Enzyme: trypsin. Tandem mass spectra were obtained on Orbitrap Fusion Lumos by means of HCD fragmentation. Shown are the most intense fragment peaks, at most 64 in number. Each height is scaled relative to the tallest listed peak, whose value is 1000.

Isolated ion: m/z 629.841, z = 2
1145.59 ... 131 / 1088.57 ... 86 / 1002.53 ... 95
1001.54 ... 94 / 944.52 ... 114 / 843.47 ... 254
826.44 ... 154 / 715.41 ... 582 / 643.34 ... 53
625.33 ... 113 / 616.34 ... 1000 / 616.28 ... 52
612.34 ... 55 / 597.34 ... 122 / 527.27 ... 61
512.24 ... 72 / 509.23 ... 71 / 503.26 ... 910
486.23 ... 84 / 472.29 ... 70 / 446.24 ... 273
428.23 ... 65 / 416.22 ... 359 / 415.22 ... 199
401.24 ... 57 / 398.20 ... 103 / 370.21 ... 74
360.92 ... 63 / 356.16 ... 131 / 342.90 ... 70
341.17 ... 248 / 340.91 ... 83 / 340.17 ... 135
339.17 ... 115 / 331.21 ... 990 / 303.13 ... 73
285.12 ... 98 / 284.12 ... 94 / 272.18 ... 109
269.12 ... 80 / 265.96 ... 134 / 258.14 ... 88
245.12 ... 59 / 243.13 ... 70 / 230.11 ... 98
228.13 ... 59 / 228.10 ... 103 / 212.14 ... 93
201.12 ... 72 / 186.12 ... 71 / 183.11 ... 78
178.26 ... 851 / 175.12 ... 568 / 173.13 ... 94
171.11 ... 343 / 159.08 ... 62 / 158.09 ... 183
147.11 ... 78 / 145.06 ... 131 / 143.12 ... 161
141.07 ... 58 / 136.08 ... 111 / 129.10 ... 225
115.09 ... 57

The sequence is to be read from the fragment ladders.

The precursor is at m/z 629.841, its charge is 2+, and its neutral mass is 1257.667 Da.

Starting from water plus a proton (19.018), the y series reads from the C-terminus:
y1 175.12: +156.10 = R
y 331.21: +156.09 = possibly R, or G + V (order not shown)
y 446.24: +115.03 = a gap consistent with D
y 503.26: +57.02 = G
y 616.34: +113.08 = L/I
y 715.41: +99.07 = V
y 843.47: +128.06 = Q
y 944.52: +101.05 = T
y 1001.54: +57.02 = G
y 1088.57: +87.03 = S
y 1145.59: +57.02 = G
Last y -> MH+ (whole peptide): 113.08 = L/I

b ions, from the N-terminus, starting at a proton (1.007):
b2 171.11: +170.10 = possibly A + V, or G + L/I (order not shown)
b3 258.14: +87.03 = S
b 643.34: +385.20 = a stretch of undetermined residues

Result: LGSGTQVLG[gap 115.03][gap 156.09]R, incomplete where a mass is shown. I and L are not distinguished.

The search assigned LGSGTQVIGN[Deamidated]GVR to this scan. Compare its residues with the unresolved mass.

N[Deamidated] weighs 115.027, for the gap of 115.03.
GV weighs 156.090, for the gap of 156.09.
Whole peptide: calculated 1257.668 Da, measured 1257.667.

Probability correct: 98%
Peak assignments: internal-GT-H2O 141.07 | a2 143.12 | internal-GS 145.06 | y1-NH3 158.09 | internal-GT 159.08 | b2 171.11 | y1 175.12 | internal-QV 228.13 | internal-TQ 230.11 | b3 258.14 | internal-GSGT 303.13 | y3 331.21 | b5-H2O 398.20 | y4-H2O 428.23 | y4 446.24 | y5-NH3 486.23 | y5 503.26 | y6 616.34 | b7-H2O 625.33 | b7 643.34 | y7 715.41 | y8-NH3 826.44 | y8 843.47 | y9 944.52 | y10 1001.54 | y10 13C 1002.53 | y11 1088.57 | y12 1145.59